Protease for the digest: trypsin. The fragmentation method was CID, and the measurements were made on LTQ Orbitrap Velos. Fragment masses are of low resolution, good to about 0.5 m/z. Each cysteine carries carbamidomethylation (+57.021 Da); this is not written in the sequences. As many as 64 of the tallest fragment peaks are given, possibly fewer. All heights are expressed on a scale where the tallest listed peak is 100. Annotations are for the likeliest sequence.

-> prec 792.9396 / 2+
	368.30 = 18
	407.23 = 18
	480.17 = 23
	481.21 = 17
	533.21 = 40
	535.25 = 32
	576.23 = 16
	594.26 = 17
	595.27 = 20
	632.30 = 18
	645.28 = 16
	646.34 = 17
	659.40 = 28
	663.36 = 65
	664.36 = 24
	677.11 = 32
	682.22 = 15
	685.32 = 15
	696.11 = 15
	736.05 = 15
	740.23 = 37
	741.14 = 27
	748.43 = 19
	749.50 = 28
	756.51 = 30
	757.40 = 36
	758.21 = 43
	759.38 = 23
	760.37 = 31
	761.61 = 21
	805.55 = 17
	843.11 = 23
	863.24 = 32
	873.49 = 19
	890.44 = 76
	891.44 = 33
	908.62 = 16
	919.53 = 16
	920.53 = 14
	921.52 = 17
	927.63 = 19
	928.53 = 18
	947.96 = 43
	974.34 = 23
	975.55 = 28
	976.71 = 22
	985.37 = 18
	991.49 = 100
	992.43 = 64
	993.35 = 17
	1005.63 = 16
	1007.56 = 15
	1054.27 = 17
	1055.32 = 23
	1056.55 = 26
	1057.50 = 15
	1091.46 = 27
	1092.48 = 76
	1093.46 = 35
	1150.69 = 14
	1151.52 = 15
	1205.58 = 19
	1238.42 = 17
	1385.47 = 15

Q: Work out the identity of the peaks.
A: y3 +LIR[Label:13C(6)] 407.23, y4 +Q 535.25, y5 +Q 663.36, y7 +VQ 890.44, y8 +T 991.49, y9 +T 1092.48, y10 +L 1205.58, b5 594.26, y5-H2O 645.28, y5-NH3 646.34, b5-H2O 576.23, y5 isotope 664.36, y7 isotope 891.44, y8 isotope 992.43, y9 isotope 1093.46

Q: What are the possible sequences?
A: YSELTTVQQQLIR[Label:13C(6)]
Confidence in the match: confident

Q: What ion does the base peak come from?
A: Assignment for m/z 991.49: y8, i.e. the last 8 residues (TVQQQLIR), charge 1+.